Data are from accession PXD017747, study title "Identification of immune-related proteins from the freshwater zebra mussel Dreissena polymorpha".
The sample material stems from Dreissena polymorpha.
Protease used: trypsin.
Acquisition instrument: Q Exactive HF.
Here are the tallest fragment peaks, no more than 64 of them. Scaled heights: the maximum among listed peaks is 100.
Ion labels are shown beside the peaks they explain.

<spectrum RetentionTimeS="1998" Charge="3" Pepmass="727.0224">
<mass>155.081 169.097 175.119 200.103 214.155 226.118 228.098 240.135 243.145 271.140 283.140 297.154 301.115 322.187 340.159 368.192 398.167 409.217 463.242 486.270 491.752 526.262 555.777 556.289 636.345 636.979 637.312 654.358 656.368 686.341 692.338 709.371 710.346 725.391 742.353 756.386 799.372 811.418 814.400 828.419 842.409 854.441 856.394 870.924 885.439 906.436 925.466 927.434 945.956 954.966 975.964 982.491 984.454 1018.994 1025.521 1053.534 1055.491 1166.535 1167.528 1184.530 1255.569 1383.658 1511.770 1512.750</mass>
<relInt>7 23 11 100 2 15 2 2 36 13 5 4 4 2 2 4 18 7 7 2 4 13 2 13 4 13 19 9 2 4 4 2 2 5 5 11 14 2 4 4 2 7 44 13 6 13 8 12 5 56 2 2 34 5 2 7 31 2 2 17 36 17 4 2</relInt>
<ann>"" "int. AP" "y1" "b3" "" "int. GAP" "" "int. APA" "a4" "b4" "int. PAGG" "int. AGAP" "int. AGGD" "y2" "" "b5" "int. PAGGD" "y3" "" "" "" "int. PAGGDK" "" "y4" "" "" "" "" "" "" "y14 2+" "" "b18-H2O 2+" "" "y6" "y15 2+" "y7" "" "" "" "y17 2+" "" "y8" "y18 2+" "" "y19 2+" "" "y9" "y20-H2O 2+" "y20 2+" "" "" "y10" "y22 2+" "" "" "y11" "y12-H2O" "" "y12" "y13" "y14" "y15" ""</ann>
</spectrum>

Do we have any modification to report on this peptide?
No modifications to list.

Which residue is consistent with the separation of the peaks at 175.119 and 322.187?
The spacing comes out at 147.068. That corresponds to phenylalanine (F), residue mass 147.068.

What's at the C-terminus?
The residue is arginine (R).

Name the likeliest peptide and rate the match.
AAGAPAGGDKKAEAGAGGGEFSFR (high, 99%)

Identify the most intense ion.
m/z 200.103 is identified as b3, representing the first 3 residues (AAG), charge 1+.

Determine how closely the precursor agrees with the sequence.
We calculate m/z 727.0224, so the error is 0.0 ppm.